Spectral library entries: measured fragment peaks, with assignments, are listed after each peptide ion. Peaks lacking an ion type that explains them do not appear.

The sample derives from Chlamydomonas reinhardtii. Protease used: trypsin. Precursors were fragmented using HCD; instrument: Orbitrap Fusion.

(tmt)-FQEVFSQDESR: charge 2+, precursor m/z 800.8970
Mz 120.081 | RelativeIntensity 10 | ann imm(F)
Mz 158.093 | RelativeIntensity 14 | ann y1-NH3
Mz 175.119 | RelativeIntensity 34 | ann y1
Mz 230.171 | RelativeIntensity 100 | ann intact tag
Mz 245.125 | RelativeIntensity 18 | ann y2-NH3
Mz 262.151 | RelativeIntensity 72 | ann y2
Mz 331.125 | RelativeIntensity 7 | ann internal SQD
Mz 349.244 | RelativeIntensity 25 | ann a1
Mz 377.238 | RelativeIntensity 46 | ann b1
Mz 391.194 | RelativeIntensity 82 | ann y3
Mz 477.304 | RelativeIntensity 6 | ann a2
Mz 505.299 | RelativeIntensity 31 | ann b2
Mz 506.223 | RelativeIntensity 7 | ann y4
Mz 606.350 | RelativeIntensity 15 | ann a3
Mz 634.344 | RelativeIntensity 71 | ann b3
Mz 721.312 | RelativeIntensity 20 | ann y6
Mz 733.410 | RelativeIntensity 75 | ann b4
Mz 791.890 | RelativeIntensity 37 | ann p-H2O++
Mz 792.389 | RelativeIntensity 46 | ann p-NH3++
Mz 852.483 | RelativeIntensity 8 | ann a5
Mz 868.380 | RelativeIntensity 32 | ann y7
Mz 880.480 | RelativeIntensity 56 | ann b5
Mz 1077.561 | RelativeIntensity 7 | ann b7-H2O
Mz 1095.575 | RelativeIntensity 11 | ann b7
Mz 1096.491 | RelativeIntensity 25 | ann y9
Mz 1207.533 | RelativeIntensity 12 | ann y10-NH3
Mz 1210.597 | RelativeIntensity 55 | ann b8
Mz 1224.547 | RelativeIntensity 38 | ann y10
Mz 1339.643 | RelativeIntensity 22 | ann b9
Confidence: firm

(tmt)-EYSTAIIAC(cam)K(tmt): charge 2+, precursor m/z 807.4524
Mz 230.171 | RelativeIntensity 84 | ann intact tag
Mz 331.218 | RelativeIntensity 23 | ann a1
Mz 359.213 | RelativeIntensity 65 | ann b1
Mz 376.277 | RelativeIntensity 36 | ann y1
Mz 494.282 | RelativeIntensity 13 | ann a2
Mz 522.278 | RelativeIntensity 40 | ann b2
Mz 536.308 | RelativeIntensity 56 | ann y2
Mz 581.318 | RelativeIntensity 7 | ann a3
Mz 607.345 | RelativeIntensity 94 | ann y3
Mz 609.310 | RelativeIntensity 32 | ann b3
Mz 682.361 | RelativeIntensity 10 | ann a4
Mz 692.347 | RelativeIntensity 10 | ann b4-H2O
Mz 710.359 | RelativeIntensity 39 | ann b4
Mz 720.430 | RelativeIntensity 80 | ann y4
Mz 753.399 | RelativeIntensity 12 | ann a5
Mz 763.385 | RelativeIntensity 13 | ann b5-H2O
Mz 781.396 | RelativeIntensity 92 | ann b5
Mz 798.452 | RelativeIntensity 33 | ann p-H2O++
Mz 833.514 | RelativeIntensity 40 | ann y5
Mz 866.484 | RelativeIntensity 10 | ann a6
Mz 894.480 | RelativeIntensity 100 | ann b6
Mz 904.551 | RelativeIntensity 33 | ann y6
Mz 979.572 | RelativeIntensity 3 | ann a7
Mz 1005.600 | RelativeIntensity 27 | ann y7
Mz 1007.564 | RelativeIntensity 62 | ann b7
Mz 1078.604 | RelativeIntensity 31 | ann b8
Mz 1092.632 | RelativeIntensity 39 | ann y8
Mz 1238.631 | RelativeIntensity 8 | ann b9
Mz 1255.691 | RelativeIntensity 32 | ann y9
Confidence: firm

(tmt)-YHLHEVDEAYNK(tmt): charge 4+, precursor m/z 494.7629
Mz 102.055 | RelativeIntensity 2 | ann imm(E)
Mz 110.072 | RelativeIntensity 9 | ann imm(H)
Mz 136.076 | RelativeIntensity 100 | ann imm(Y)
Mz 230.171 | RelativeIntensity 18 | ann intact tag
Mz 245.078 | RelativeIntensity 2 | ann internal DE
Mz 245.663 | RelativeIntensity 1 | ann y2++
Mz 267.110 | RelativeIntensity 3 | ann internal HE
Mz 278.114 | RelativeIntensity 2 | ann internal YN
Mz 316.115 | RelativeIntensity 4 | ann internal DEA
Mz 318.683 | RelativeIntensity 2 | ann y3-NH3++
Mz 326.136 | RelativeIntensity 2 | ann internal EVD-H2O
Mz 327.195 | RelativeIntensity 2 | ann y3++
Mz 344.145 | RelativeIntensity 1 | ann internal EVD
Mz 375.197 | RelativeIntensity 3 | ann b7+++
Mz 376.277 | RelativeIntensity 44 | ann y1
Mz 390.722 | RelativeIntensity 21 | ann b4++
Mz 393.234 | RelativeIntensity 4 | ann b1
Mz 455.244 | RelativeIntensity 63 | ann b5++
Mz 472.307 | RelativeIntensity 2 | ann y2-H2O
Mz 473.294 | RelativeIntensity 18 | ann y2-NH3
Mz 481.206 | RelativeIntensity 5 | ann internal HEVD
Mz 490.320 | RelativeIntensity 91 | ann y2
Mz 504.778 | RelativeIntensity 27 | ann b6++
Mz 530.294 | RelativeIntensity 17 | ann b2
Mz 553.288 | RelativeIntensity 5 | ann b7-H2O++
Mz 562.292 | RelativeIntensity 84 | ann b7++
Mz 615.383 | RelativeIntensity 3 | ann a3
Mz 617.809 | RelativeIntensity 5 | ann b8-H2O++
Mz 626.814 | RelativeIntensity 65 | ann b8++
Mz 636.359 | RelativeIntensity 5 | ann y3-NH3
Mz 643.379 | RelativeIntensity 25 | ann b3
Mz 662.333 | RelativeIntensity 26 | ann b9++
Mz 780.439 | RelativeIntensity 7 | ann b4
Mz 909.483 | RelativeIntensity 4 | ann b5
Confidence: firm

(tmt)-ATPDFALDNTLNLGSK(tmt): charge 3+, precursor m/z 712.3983
Mz 120.081 | RelativeIntensity 9 | ann imm(F)
Mz 198.088 | RelativeIntensity 4 | ann internal NT-H2O
Mz 200.139 | RelativeIntensity 4 | ann internal LN-CO
Mz 216.098 | RelativeIntensity 5 | ann internal NT
Mz 228.134 | RelativeIntensity 5 | ann internal LN
Mz 230.077 | RelativeIntensity 2 | ann internal DN
Mz 230.170 | RelativeIntensity 9 | ann intact tag
Mz 300.156 | RelativeIntensity 3 | ann internal ALD
Mz 301.208 | RelativeIntensity 3 | ann b1
Mz 313.115 | RelativeIntensity 7 | ann internal DNT-H2O
Mz 329.182 | RelativeIntensity 2 | ann internal NTL
Mz 331.125 | RelativeIntensity 6 | ann internal DNT
Mz 343.161 | RelativeIntensity 3 | ann internal LDN
Mz 376.276 | RelativeIntensity 16 | ann y1
Mz 402.255 | RelativeIntensity 13 | ann b2
Mz 444.208 | RelativeIntensity 2 | ann internal LDNT
Mz 463.309 | RelativeIntensity 22 | ann y2
Mz 502.319 | RelativeIntensity 4 | ann y3-H2O
Mz 520.330 | RelativeIntensity 100 | ann y3
Mz 614.336 | RelativeIntensity 36 | ann b4
Mz 633.415 | RelativeIntensity 32 | ann y4
Mz 729.449 | RelativeIntensity 2 | ann y5-H2O
Mz 730.432 | RelativeIntensity 11 | ann y5-NH3
Mz 733.409 | RelativeIntensity 2 | ann a5
Mz 747.458 | RelativeIntensity 62 | ann y5
Mz 761.405 | RelativeIntensity 40 | ann b5
Mz 804.448 | RelativeIntensity 5 | ann a6
Mz 814.428 | RelativeIntensity 3 | ann b6-H2O
Mz 832.443 | RelativeIntensity 76 | ann b6
Mz 843.514 | RelativeIntensity 6 | ann y6-NH3
Mz 860.543 | RelativeIntensity 18 | ann y6
Mz 917.526 | RelativeIntensity 4 | ann a7
Mz 944.556 | RelativeIntensity 3 | ann y7-NH3
Mz 945.528 | RelativeIntensity 34 | ann b7
Mz 961.594 | RelativeIntensity 4 | ann y7
Mz 1058.612 | RelativeIntensity 2 | ann y8-NH3
Mz 1060.554 | RelativeIntensity 30 | ann b8
Mz 1075.637 | RelativeIntensity 3 | ann y8
Mz 1173.634 | RelativeIntensity 3 | ann y9-NH3
Mz 1174.601 | RelativeIntensity 10 | ann b9
Mz 1190.666 | RelativeIntensity 2 | ann y9
Mz 1257.639 | RelativeIntensity 6 | ann b10-H2O
Mz 1275.647 | RelativeIntensity 5 | ann b10
Confidence: firm

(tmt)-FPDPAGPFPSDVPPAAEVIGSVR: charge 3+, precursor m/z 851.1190
Mz 155.081 | RelativeIntensity 2 | ann internal GP
Mz 169.098 | RelativeIntensity 3 | ann internal PA
Mz 175.119 | RelativeIntensity 3 | ann y1
Mz 185.091 | RelativeIntensity 2 | ann internal PS
Mz 217.134 | RelativeIntensity 7 | ann internal PF-CO
Mz 230.170 | RelativeIntensity 4 | ann intact tag
Mz 245.129 | RelativeIntensity 2 | ann internal PF
Mz 266.150 | RelativeIntensity 2 | ann internal PPA
Mz 282.108 | RelativeIntensity 8 | ann internal PSD-H2O
Mz 300.119 | RelativeIntensity 24 | ann internal PSD
Mz 302.148 | RelativeIntensity 2 | ann internal GPF
Mz 369.175 | RelativeIntensity 2 | ann internal PAAE
Mz 371.193 | RelativeIntensity 7 | ann internal AAEV
Mz 377.238 | RelativeIntensity 8 | ann b1
Mz 399.190 | RelativeIntensity 5 | ann internal PSDV
Mz 418.241 | RelativeIntensity 3 | ann y4
Mz 466.231 | RelativeIntensity 2 | ann internal PPAAE
Mz 499.786 | RelativeIntensity 11 | ann y10++
Mz 531.323 | RelativeIntensity 4 | ann y5
Mz 544.237 | RelativeIntensity 3 | ann internal PFPSD
Mz 548.312 | RelativeIntensity 51 | ann y11++
Mz 565.296 | RelativeIntensity 3 | ann internal PPAAEV
Mz 589.319 | RelativeIntensity 35 | ann b3
Mz 630.395 | RelativeIntensity 6 | ann y6
Mz 686.373 | RelativeIntensity 2 | ann b4
Mz 729.415 | RelativeIntensity 7 | ann a5
Mz 757.409 | RelativeIntensity 23 | ann b5
Mz 759.435 | RelativeIntensity 7 | ann y7
Mz 814.432 | RelativeIntensity 42 | ann b6
Mz 830.473 | RelativeIntensity 9 | ann y8
Mz 901.509 | RelativeIntensity 10 | ann y9
Mz 911.492 | RelativeIntensity 2 | ann b7
Mz 998.564 | RelativeIntensity 31 | ann y10
Mz 1030.557 | RelativeIntensity 15 | ann a8
Mz 1058.553 | RelativeIntensity 38 | ann b8
Mz 1077.604 | RelativeIntensity 3 | ann y11-H2O
Mz 1078.596 | RelativeIntensity 6 | ann y11-NH3
Mz 1095.617 | RelativeIntensity 100 | ann y11
Mz 1194.685 | RelativeIntensity 7 | ann y12
Mz 1309.708 | RelativeIntensity 3 | ann y13
Mz 1357.662 | RelativeIntensity 18 | ann b11
Mz 1396.743 | RelativeIntensity 4 | ann y14
Mz 1456.734 | RelativeIntensity 8 | ann b12
Mz 1493.803 | RelativeIntensity 8 | ann y15
Confidence: firm

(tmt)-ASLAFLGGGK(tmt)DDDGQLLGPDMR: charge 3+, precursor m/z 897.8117
Mz 175.119 | RelativeIntensity 11 | ann y1
Mz 230.170 | RelativeIntensity 23 | ann intact tag
Mz 273.213 | RelativeIntensity 7 | ann a1
Mz 289.133 | RelativeIntensity 3 | ann y2-NH3
Mz 301.208 | RelativeIntensity 14 | ann b1
Mz 306.160 | RelativeIntensity 100 | ann y2
Mz 388.238 | RelativeIntensity 10 | ann b2
Mz 473.332 | RelativeIntensity 5 | ann a3
Mz 501.212 | RelativeIntensity 3 | ann y4-NH3
Mz 501.324 | RelativeIntensity 13 | ann b3
Mz 558.236 | RelativeIntensity 6 | ann y5-NH3
Mz 572.363 | RelativeIntensity 20 | ann b4
Mz 575.261 | RelativeIntensity 15 | ann y5
Mz 680.928 | RelativeIntensity 5 | ann b10++
Mz 688.350 | RelativeIntensity 9 | ann y6
Mz 691.433 | RelativeIntensity 6 | ann a5
Mz 719.432 | RelativeIntensity 20 | ann b5
Mz 738.435 | RelativeIntensity 18 | ann b11++
Mz 795.951 | RelativeIntensity 22 | ann b12++
Mz 801.427 | RelativeIntensity 6 | ann y7
Mz 832.513 | RelativeIntensity 14 | ann b6
Mz 853.462 | RelativeIntensity 58 | ann b13++
Mz 873.451 | RelativeIntensity 3 | ann y14++
Mz 889.528 | RelativeIntensity 7 | ann b7
Mz 891.818 | RelativeIntensity 14 | ann p-H2O+++
Mz 901.942 | RelativeIntensity 4 | ann y15++
Mz 902.451 | RelativeIntensity 5 | ann y15++ isotope
Mz 930.463 | RelativeIntensity 10 | ann y16++
Mz 946.002 | RelativeIntensity 22 | ann b15++
Mz 986.509 | RelativeIntensity 45 | ann y9
Mz 1002.543 | RelativeIntensity 22 | ann b16++
Mz 1059.085 | RelativeIntensity 24 | ann b17++
Mz 1060.541 | RelativeIntensity 9 | ann y18++
Mz 1087.602 | RelativeIntensity 9 | ann b18++
Mz 1096.052 | RelativeIntensity 12 | ann y19++
Mz 1101.540 | RelativeIntensity 21 | ann y10
Mz 1152.595 | RelativeIntensity 5 | ann y20++
Mz 1185.121 | RelativeIntensity 4 | ann b20-NH3++
Mz 1193.648 | RelativeIntensity 53 | ann b20++
Mz 1196.130 | RelativeIntensity 8 | ann y21++
Mz 1216.579 | RelativeIntensity 10 | ann y11
Mz 1259.148 | RelativeIntensity 9 | ann b21++
Confidence: firm